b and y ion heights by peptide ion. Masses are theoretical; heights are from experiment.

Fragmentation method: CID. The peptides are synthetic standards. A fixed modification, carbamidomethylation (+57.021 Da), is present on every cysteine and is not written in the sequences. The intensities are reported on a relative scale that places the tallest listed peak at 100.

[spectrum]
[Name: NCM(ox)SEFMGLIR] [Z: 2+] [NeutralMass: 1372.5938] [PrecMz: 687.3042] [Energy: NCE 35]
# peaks
275.081(30.93) (b(2))
288.203(35.50) (y(2))
295.178(1.30) (y(5)(2+))
401.287(15.86) (y(3))
422.116(16.39) (b(3))
433.234(2.08) (y(7)(2+))
458.309(100.00) (y(4))
509.148(13.12) (b(4))
550.267(6.40) (y(9)(2+))
589.349(95.26) (y(5))
630.283(81.84) (y(10)(2+))
638.191(29.03) (b(5))
736.417(77.73) (y(6))
785.259(15.83) (b(6))
865.460(30.74) (y(7))
916.300(24.23) (b(7))
952.492(79.39) (y(8))
973.321(6.52) (b(8))
1086.405(19.48) (b(9))
1099.527(83.25) (y(9))
1199.489(24.15) (b(10))
1259.558(0.33) (y(10))

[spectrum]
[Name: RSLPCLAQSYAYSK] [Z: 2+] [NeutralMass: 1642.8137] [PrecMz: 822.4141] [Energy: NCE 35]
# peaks
234.145(4.41) (y(2))
244.140(1.74) (b(2))
357.224(12.61) (b(3))
397.208(31.54) (y(3))
399.718(3.74) (b(7)(2+))
423.703(0.59) (y(7)(2+))
454.277(1.27) (b(4))
459.222(1.95) (y(8)(2+))
463.747(0.66) (b(8)(2+))
468.245(24.34) (y(4))
507.263(11.96) (b(9)(2+))
515.764(3.47) (y(9)(2+))
588.795(5.73) (b(10)(2+))
595.779(1.13) (y(10)(2+))
614.308(11.93) (b(5))
624.314(12.82) (b(11)(2+))
631.309(14.82) (y(5))
644.306(2.86) (y(11)(2+))
705.845(5.23) (b(12)(2+))
718.341(32.45) (y(6))
727.392(30.54) (b(6))
744.364(1.87) (y(13)(2+))
749.361(6.80) (b(13)(2+))
798.429(46.41) (b(7))
846.399(9.00) (y(7))
917.436(20.97) (y(8))
926.488(55.42) (b(8))
1013.520(26.66) (b(9))
1030.520(7.28) (y(9))
1176.583(43.75) (b(10))
1190.551(1.92) (y(10))
1247.620(100.00) (b(11))
1287.604(24.07) (y(11))
1400.688(2.95) (y(12))
1410.683(72.02) (b(12))
1487.720(5.10) (y(13))
1497.715(25.37) (b(13))

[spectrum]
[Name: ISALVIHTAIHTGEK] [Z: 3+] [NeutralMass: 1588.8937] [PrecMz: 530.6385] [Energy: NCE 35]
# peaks
201.123(8.08) (b(2))
272.160(2.00) (b(3))
276.155(0.18) (y(2))
286.145(1.62) (y(5)(2+))
333.177(0.83) (y(3))
342.687(0.71) (y(6)(2+))
367.732(2.16) (b(7)(2+))
378.206(0.80) (y(7)(2+))
385.245(2.36) (b(4))
418.255(1.02) (b(8)(2+))
428.730(1.24) (y(8)(2+))
434.225(0.90) (y(4))
453.774(1.81) (b(9)(2+))
484.313(2.96) (b(5))
497.259(4.05) (y(9)(2+))
510.316(1.00) (b(10)(2+))
553.801(7.78) (y(10)(2+))
571.283(1.34) (y(5))
578.846(2.00) (b(11)(2+))
597.397(0.46) (b(6))
603.336(15.84) (y(11)(2+))
629.369(0.65) (b(12)(2+))
659.878(15.12) (y(12)(2+))
684.367(3.06) (y(6))
695.396(100.00) (y(13)(2+))
722.401(4.87) (b(14)(2+))
734.456(0.88) (b(7))
738.912(66.94) (y(14)(2+))
755.405(0.71) (y(7))
835.504(0.59) (b(8))
856.452(1.91) (y(8))
906.541(0.71) (b(9))
993.511(0.33) (y(9))
1019.625(0.07) (b(10))
1106.595(0.13) (y(10))

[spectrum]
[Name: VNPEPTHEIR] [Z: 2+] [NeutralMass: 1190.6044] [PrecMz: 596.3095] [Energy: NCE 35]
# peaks
175.119(0.19) (y(1))
214.119(2.94) (b(2))
288.203(2.93) (y(2))
311.171(0.21) (b(3))
328.180(0.03) (y(5)(2+))
376.706(3.22) (y(6)(2+))
388.190(0.02) (b(7)(2+))
417.246(0.49) (y(3))
440.214(2.24) (b(4))
441.227(0.57) (y(7)(2+))
489.754(100.00) (y(8)(2+))
509.254(0.05) (b(9)(2+))
537.267(0.07) (b(5))
546.775(5.71) (y(9)(2+))
554.305(0.74) (y(4))
638.314(0.09) (b(6))
655.352(0.33) (y(5))
752.405(20.46) (y(6))
775.373(0.39) (b(7))
881.448(1.12) (y(7))
904.416(2.48) (b(8))
978.500(15.56) (y(8))
1017.500(0.44) (b(9))
1092.543(0.03) (y(9))

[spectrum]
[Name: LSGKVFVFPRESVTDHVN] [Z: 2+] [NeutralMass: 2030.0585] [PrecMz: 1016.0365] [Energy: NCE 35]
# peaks
369.188(3.77) (y(3))
386.240(1.31) (b(4))
484.215(1.09) (y(4))
485.308(4.11) (b(5))
488.287(0.10) (b(9)(2+))
566.337(0.29) (b(10)(2+))
585.263(1.88) (y(5))
632.377(4.91) (b(6))
674.375(0.51) (b(12)(2+))
684.331(1.10) (y(6))
700.352(0.41) (y(12)(2+))
723.909(0.24) (b(13)(2+))
731.445(9.82) (b(7))
771.363(2.06) (y(7))
773.886(0.83) (y(13)(2+))
774.433(0.15) (b(14)(2+))
823.420(1.37) (y(14)(2+))
831.946(3.34) (b(15)(2+))
878.513(11.79) (b(8))
900.406(22.94) (y(8))
900.476(22.94) (b(16)(2+))
915.979(2.79) (y(16)(2+))
950.010(100.00) (b(17)(2+))
959.495(4.21) (y(17)(2+))
975.566(1.98) (b(9))
1056.507(1.66) (y(9))
1131.667(0.89) (b(10))
1153.560(17.31) (y(10))
1260.710(3.30) (b(11))
1300.628(19.18) (y(11))
1347.742(1.26) (b(12))
1399.696(6.28) (y(12))
1446.810(6.38) (b(13))
1546.765(9.17) (y(13))
1547.858(6.85) (b(14))
1645.833(3.98) (y(14))
1662.885(15.65) (b(15))
1799.944(0.28) (b(16))
1830.950(0.10) (y(16))

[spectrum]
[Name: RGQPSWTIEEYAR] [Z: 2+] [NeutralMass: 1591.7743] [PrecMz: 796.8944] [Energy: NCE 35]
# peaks
246.156(1.61) (y(2))
342.188(8.16) (b(3))
407.204(7.41) (b(7)(2+))
409.219(39.87) (y(3))
439.241(4.03) (b(4))
441.222(1.56) (y(7)(2+))
526.273(7.62) (b(5))
528.267(3.81) (b(9)(2+))
534.261(3.07) (y(8)(2+))
538.262(58.30) (y(4))
577.777(1.14) (y(9)(2+))
592.788(8.49) (b(10)(2+))
626.304(11.36) (y(10)(2+))
667.305(22.72) (y(5))
674.320(7.54) (b(11)(2+))
690.333(5.13) (y(11)(2+))
709.839(6.66) (b(12)(2+))
712.353(17.11) (b(6))
718.844(7.56) (y(12)(2+))
780.389(100.00) (y(6))
813.400(8.82) (b(7))
881.436(11.05) (y(7))
926.484(16.25) (b(8))
1055.527(57.03) (b(9))
1067.516(8.24) (y(8))
1154.548(3.71) (y(9))
1184.569(49.63) (b(10))
1251.600(20.34) (y(10))
1347.633(8.90) (b(11))
1379.659(4.53) (y(11))
1418.670(22.73) (b(12))
1436.680(15.21) (y(12))

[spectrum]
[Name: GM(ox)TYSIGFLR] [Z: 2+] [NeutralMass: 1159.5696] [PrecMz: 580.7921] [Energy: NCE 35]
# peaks
175.119(4.59) (y(1))
205.064(18.55) (b(2))
288.203(27.54) (y(2))
306.112(18.77) (b(3))
428.240(0.13) (y(7)(2+))
435.271(21.34) (y(3))
478.764(2.17) (y(8)(2+))
492.293(100.00) (y(4))
552.281(9.55) (y(9)(2+))
556.207(8.29) (b(5))
605.377(32.57) (y(5))
669.291(25.83) (b(6))
692.409(77.69) (y(6))
726.313(7.22) (b(7))
855.472(66.31) (y(7))
873.381(10.17) (b(8))
956.520(85.60) (y(8))
986.465(8.92) (b(9))

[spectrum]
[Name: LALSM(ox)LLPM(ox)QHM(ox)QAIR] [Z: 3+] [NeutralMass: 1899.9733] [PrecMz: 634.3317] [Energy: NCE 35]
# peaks
180.124(0.44) (y(3)(2+))
185.128(1.86) (b(2))
244.153(1.34) (y(4)(2+))
288.203(1.50) (y(2))
298.213(3.87) (b(3))
359.240(1.45) (y(3))
385.245(3.11) (b(4))
386.200(2.47) (y(6)(2+))
450.229(3.56) (y(7)(2+))
487.299(4.17) (y(4))
523.747(2.67) (y(8)(2+))
532.280(8.61) (b(5))
572.273(100.00) (y(9)(2+))
628.816(6.23) (y(10)(2+))
634.331(0.08) (b(11)(2+))
634.334(0.08) (y(5))
645.364(3.97) (b(6))
685.358(25.12) (y(11)(2+))
758.448(29.88) (b(7))
758.875(29.88) (y(12)(2+))
771.393(5.94) (y(6))
802.391(49.32) (y(13)(2+))
807.396(1.31) (b(14)(2+))
855.501(2.46) (b(8))
858.933(25.02) (y(14)(2+))
863.938(5.04) (b(15)(2+))
894.452(7.42) (y(15)(2+))
899.452(2.74) (y(7))
1002.536(0.07) (b(9))
1130.595(0.36) (b(10))
1143.540(1.14) (y(9))

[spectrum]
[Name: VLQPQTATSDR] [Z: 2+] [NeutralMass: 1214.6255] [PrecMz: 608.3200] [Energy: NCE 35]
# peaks
175.119(0.27) (y(1))
213.160(6.61) (b(2))
275.135(0.06) (y(5)(2+))
290.146(0.64) (y(2))
341.218(22.57) (b(3))
377.178(3.11) (y(3))
389.688(0.70) (y(7)(2+))
438.215(8.05) (y(8)(2+))
438.271(8.05) (b(4))
478.226(7.54) (y(4))
502.244(29.35) (y(9)(2+))
549.263(3.96) (y(5))
558.786(2.21) (y(10)(2+))
566.330(1.74) (b(5))
650.310(4.12) (y(6))
667.377(1.41) (b(6))
738.414(2.00) (b(7))
778.369(1.23) (y(7))
839.462(1.17) (b(8))
875.422(100.00) (y(8))
926.494(0.36) (b(9))
1003.480(6.74) (y(9))
1041.521(1.09) (b(10))
1116.564(0.12) (y(10))